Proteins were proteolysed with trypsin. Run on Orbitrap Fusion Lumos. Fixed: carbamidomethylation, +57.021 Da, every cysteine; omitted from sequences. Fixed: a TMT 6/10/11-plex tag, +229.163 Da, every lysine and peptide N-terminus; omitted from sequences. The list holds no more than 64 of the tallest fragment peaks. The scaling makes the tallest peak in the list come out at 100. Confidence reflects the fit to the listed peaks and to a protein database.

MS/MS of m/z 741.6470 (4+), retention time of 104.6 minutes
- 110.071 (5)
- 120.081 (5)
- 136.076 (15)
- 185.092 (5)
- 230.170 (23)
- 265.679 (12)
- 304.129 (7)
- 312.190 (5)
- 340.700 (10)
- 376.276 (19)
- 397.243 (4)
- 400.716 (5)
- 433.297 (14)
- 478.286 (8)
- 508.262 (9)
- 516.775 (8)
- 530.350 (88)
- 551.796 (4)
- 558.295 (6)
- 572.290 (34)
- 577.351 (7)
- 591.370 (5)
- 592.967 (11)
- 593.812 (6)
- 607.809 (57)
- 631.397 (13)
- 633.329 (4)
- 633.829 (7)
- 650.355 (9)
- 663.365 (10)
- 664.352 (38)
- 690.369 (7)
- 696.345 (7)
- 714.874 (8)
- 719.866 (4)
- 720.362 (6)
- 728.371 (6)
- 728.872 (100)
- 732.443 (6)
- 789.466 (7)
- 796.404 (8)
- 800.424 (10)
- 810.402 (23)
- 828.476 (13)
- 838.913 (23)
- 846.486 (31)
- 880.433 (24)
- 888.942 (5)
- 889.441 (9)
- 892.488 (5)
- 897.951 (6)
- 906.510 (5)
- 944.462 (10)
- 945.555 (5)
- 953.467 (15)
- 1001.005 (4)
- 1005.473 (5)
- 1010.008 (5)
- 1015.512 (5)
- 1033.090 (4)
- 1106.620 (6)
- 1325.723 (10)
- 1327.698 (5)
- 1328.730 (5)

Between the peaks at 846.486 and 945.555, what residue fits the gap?
Observed 99.069, residue mass 99.068, matched to valine (V).

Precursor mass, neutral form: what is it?
In daltons, 2962.559, from (m/z − 1.00728) × 4.

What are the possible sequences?
1. QGTFHSQQALEYGTQLVGGTTPGK (98%)

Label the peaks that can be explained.
110.071 [immonium H], 120.081 [immonium F], 136.076 [immonium Y], 230.170 [intact tag], 265.679 [y3²⁺], 376.276 [y1], 397.243 [b2-H2O], 400.716 [b5²⁺], 433.297 [y2], 508.262 [b7²⁺], 530.350 [y3], 572.290 [b8²⁺], 607.809 [b9²⁺], 631.397 [y4], 663.365 [b4], 664.352 [b10²⁺], 719.866 [b11-H2O²⁺], 720.362 [b11-NH3²⁺], 728.872 [b11²⁺], 732.443 [y5], 789.466 [y6], 800.424 [b5], 810.402 [b12²⁺], 828.476 [y7-H2O], 838.913 [b13²⁺], 846.486 [y7], 880.433 [b14-H2O²⁺], 889.441 [b14²⁺], 944.462 [b15-H2O²⁺], 945.555 [y8], 953.467 [b15²⁺], 1001.005 [b16-H2O²⁺], 1010.008 [b16²⁺], 1015.512 [b7], 1327.698 [b10]